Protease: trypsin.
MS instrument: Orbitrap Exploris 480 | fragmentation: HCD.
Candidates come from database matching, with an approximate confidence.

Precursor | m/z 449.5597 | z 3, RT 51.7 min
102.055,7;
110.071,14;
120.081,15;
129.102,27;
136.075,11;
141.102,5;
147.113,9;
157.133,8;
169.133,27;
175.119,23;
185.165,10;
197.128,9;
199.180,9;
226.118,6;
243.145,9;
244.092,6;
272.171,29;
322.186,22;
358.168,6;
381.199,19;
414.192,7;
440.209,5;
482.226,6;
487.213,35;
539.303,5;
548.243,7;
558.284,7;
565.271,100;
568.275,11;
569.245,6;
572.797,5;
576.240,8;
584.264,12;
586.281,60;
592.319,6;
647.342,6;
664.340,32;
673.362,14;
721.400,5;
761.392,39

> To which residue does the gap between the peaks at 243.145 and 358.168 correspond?
The residue matching the gap of 115.023 is aspartate (D), residue mass 115.027.

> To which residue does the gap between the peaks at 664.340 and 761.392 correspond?
A difference of 97.052 is observed; it matches proline (P), residue mass 97.053.

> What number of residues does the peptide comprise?
11 residues.

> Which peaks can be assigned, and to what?
175.119	y_1
322.186	y_2
226.118	y_3(2+)
565.271	y_4
664.340	y_5
761.392	y_6
381.199	y_6(2+)
243.145	b_2
358.168	b_3
487.213	b_4
586.281	b_5
548.243	y_4-NH3
568.275	b_5-H2O
440.209	b_8-NH3(2+)
558.284	a_5
169.133	internal VP-CO
197.128	internal VP
244.092	internal NE
102.055	immonium E
120.081	immonium F

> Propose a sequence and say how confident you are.
NKDEVPVNEFR
Chance of being right: 99%

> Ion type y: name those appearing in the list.
y1, y2, y3, y4, y5 and y6.

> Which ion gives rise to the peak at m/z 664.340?
That's y_5 at m/z 664.340, in other words the last 5 residues (VNEFR), charge 1+.

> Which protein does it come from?
Isoleucine--tRNA ligase (ileS, Q1MKW8, Rhizobium johnstonii), residues 122 to 132 (not unique: other genes encoding it, 1).

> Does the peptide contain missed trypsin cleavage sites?
Yes, 1: after K2.